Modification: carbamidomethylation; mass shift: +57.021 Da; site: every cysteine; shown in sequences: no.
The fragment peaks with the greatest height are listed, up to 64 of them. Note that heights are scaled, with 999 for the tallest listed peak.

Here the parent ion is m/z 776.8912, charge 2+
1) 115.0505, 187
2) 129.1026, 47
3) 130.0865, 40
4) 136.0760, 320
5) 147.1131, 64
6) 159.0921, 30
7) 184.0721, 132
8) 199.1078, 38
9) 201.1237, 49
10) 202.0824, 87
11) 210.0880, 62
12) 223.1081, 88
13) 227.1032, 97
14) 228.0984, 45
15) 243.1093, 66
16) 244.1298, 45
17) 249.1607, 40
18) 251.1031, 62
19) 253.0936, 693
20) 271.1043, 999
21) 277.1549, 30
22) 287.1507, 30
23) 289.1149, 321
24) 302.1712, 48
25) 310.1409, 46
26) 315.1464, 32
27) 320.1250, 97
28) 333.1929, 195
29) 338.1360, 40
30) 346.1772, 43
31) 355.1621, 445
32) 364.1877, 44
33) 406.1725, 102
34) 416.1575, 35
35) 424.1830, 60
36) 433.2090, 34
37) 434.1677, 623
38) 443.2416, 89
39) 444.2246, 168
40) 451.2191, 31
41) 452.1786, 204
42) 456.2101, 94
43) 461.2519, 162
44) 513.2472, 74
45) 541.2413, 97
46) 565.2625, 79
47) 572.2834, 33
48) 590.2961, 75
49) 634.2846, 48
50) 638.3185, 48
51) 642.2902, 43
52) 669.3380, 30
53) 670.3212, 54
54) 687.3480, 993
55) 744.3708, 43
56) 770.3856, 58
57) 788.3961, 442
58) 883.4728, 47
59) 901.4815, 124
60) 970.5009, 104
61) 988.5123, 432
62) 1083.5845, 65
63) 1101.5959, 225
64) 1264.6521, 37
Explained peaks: 115.05: b1 | 129.10: y1-H2O | 130.09: y1-NH3 | 136.08: immonium Y | 147.11: y1 | 159.09: immonium W | 184.07: b2-H2O | 199.11: int(TP) | 201.12: int(LS) | 202.08: b2 | 223.11: int(SY-CO) | 227.10: int(PE) | 249.16: int(YL-CO) | 251.10: int(SY) | 271.10: b3-H2O | 277.15: int(YL) | 287.15: int(QW-CO) | 289.11: b3 | 302.17: int(SLT) | 315.15: int(QW) | 320.13: int(SSY-H2O) | 333.19: y2 | 338.14: int(SSY) | 346.18: int(SYL-H2O) | 355.16: int(PEQ) | 364.19: int(SYL) | 424.18: a4 | 434.17: b4-H2O | 443.24: y3-H2O | 444.22: y3-NH3 | 451.22: int(SSYL) | 452.18: b4 | 456.21: int(TPEQ) | 461.25: y3 | 541.24: int(PEQW) | 565.26: b5 | 572.28: y4-H2O | 590.30: y4 | 634.28: b6-H2O | 669.34: y5-H2O | 670.32: y5-NH3 | 687.35: y5 | 770.39: y6-H2O | 788.40: y6 | 883.47: y7-H2O | 901.48: y7 | 970.50: y8-H2O | 988.51: y8 | 1083.58: y9-H2O | 1101.60: y9 | 1264.65: y10
Interpretation: [Carbamyl]-ASSYLSLTPEQWK (confident, 99%)
Molecular formula: C70H105N17O23 | Theoretical neutral mass: 1551.7569 Da | Cleavages seen: 12 of 12 | Residues whose order the peaks leave open: none

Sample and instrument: The sample was sourced from Homo sapiens. Experimental condition: clinical group: histologically normal; time: adult; material: kidney; extract: basic reversed-phase peptide fractionation; method: basic reversed-phase fractionation, LTQ Orbitrap Velos; fraction: 15. Ions fragmented via HCD.